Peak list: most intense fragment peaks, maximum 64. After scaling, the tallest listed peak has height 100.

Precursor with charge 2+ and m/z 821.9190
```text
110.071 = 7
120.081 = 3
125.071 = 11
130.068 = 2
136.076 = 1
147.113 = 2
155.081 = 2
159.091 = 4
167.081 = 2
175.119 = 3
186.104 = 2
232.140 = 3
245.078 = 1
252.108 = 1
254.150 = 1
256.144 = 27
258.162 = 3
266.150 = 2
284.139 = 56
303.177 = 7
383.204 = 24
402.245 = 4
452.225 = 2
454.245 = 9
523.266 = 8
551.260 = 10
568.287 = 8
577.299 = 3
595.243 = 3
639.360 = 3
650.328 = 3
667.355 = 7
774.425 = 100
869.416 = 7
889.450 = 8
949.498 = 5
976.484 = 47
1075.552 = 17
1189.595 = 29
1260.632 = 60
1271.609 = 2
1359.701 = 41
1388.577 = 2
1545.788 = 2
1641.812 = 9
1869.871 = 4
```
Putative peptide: PWVANVSDPQFVAGR (near certain)
Mods: none; Formula: C75H111N21O21; Theoretical neutral mass: 1641.8263 Da; Matched intensity: 86%; Observed mass: 1641.823 Da; Stretches of unproven order: P9-F11
Peak annotations:
m/z 120.08: F immonium
m/z 159.09: W immonium
m/z 175.12: y1
m/z 232.14: y2
m/z 256.14: a2
m/z 284.14: b2
m/z 303.18: y3
m/z 383.20: b3
m/z 402.25: y4
m/z 454.25: b4
m/z 551.26: b5-NH3
m/z 568.29: b5
m/z 639.36: a6
m/z 650.33: b6-NH3
m/z 667.36: b6
m/z 774.43: y7
m/z 869.42: b8
m/z 889.45: y8
m/z 976.48: y9
m/z 1075.55: y10
m/z 1189.60: y11
m/z 1260.63: y12
m/z 1359.70: y13
m/z 1545.79: y14

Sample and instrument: The sample analysed here came from Acipenser baerii. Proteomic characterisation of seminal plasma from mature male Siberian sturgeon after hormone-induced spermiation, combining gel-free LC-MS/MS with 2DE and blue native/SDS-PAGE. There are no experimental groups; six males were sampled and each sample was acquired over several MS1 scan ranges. Sample details: material: seminal plasma; treatment: LH-RH injection. Digestion of the proteins employed trypsin. Spectra from Orbitrap Exploris 480.